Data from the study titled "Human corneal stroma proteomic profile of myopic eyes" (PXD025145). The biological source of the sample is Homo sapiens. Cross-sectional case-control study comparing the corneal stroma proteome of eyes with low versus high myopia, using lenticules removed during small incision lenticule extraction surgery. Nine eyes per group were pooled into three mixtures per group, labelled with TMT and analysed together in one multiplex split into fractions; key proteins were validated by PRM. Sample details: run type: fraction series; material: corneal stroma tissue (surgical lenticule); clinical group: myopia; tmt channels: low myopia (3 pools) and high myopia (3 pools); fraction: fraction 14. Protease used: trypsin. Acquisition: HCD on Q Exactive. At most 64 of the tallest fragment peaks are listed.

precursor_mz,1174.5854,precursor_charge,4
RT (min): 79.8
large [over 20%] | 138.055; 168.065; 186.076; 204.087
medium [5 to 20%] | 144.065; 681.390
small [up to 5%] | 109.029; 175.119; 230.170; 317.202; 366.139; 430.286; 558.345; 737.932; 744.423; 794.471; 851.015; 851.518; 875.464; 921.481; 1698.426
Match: unidentified